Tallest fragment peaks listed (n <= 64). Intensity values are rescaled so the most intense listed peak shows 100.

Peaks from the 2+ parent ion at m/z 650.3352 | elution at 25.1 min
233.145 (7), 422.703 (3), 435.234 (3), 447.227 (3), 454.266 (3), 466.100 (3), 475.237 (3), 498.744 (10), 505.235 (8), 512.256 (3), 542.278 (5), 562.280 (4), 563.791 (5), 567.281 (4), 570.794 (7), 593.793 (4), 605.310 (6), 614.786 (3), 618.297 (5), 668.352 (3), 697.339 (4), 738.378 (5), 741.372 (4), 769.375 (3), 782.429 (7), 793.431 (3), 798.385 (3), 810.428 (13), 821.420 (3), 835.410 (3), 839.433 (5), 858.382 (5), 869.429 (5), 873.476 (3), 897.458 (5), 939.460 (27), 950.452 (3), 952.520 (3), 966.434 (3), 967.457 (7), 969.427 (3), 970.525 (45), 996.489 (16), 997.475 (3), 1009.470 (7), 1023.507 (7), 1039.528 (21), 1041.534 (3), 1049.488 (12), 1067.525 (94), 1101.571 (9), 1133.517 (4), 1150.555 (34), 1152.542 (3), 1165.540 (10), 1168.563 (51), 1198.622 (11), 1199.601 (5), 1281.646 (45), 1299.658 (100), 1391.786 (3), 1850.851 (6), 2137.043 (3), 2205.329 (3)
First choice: TPMPRNIEGATL [0.99]
PTMs: none
Molecular formula: C55H94N16O18S
Monoisotopic mass: 1298.6653 Da
Precursor error: -7.2 ppm
Intensity explained: 67%
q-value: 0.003
Protein match: Metal regulatory transcription factor 1 (MTF1, Q14872)
Position in protein: 112-123
Precursor neutral mass: 1298.656 Da
Residues whose order the peaks leave open: R5-N6
Marked peaks:
233.145 7 y2
422.703 3 ?
435.234 3 ?
447.227 3 ?
454.266 3 ?
466.100 3 ?
475.237 3 ?
498.744 10 b9^2
505.235 8 ?
512.256 3 ?
542.278 5 y10-H2O^2
562.280 4 ?
563.791 5 ?
567.281 4 ?
570.794 7 ?
593.793 4 ?
605.310 6 ?
614.786 3 ?
618.297 5 ?
668.352 3 ?
697.339 4 b6
738.378 5 ?
741.372 4 ?
769.375 3 ?
782.429 7 a7
793.431 3 ?
798.385 3 ?
810.428 13 b7
821.420 3 ?
835.410 3 ?
839.433 5 ?
858.382 5 ?
869.429 5 ?
873.476 3 y8
897.458 5 ?
939.460 27 b8
950.452 3 ?
952.520 3 y9-H2O
966.434 3 ?
967.457 7 ?
969.427 3 ?
970.525 45 y9
996.489 16 b9
997.475 3 ?
1009.470 7 ?
1023.507 7 ?
1039.528 21 a10
1041.534 3 ?
1049.488 12 b10-H2O
1067.525 94 b10
1101.571 9 y10
1133.517 4 ?
1150.555 34 b11-H2O
1152.542 3 ?
1165.540 10 ?
1168.563 51 b11
1198.622 11 y11
1199.601 5 ?
1281.646 45 ?
1299.658 100 parent
1391.786 3 ?
1850.851 6 ?
2137.043 3 ?
2205.329 3 ?

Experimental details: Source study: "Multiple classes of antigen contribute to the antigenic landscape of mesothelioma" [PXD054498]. Sample origin: Homo sapiens. Conditions of this sample: material: pleural effusion cells; clinical group: epithelioid malignant pleural mesothelioma; extract: HLA class I peptides (W6/32 immunoprecipitation). These are peptides measured without any protease digest. These spectra were measured on Bruker Daltonics timsTOF series.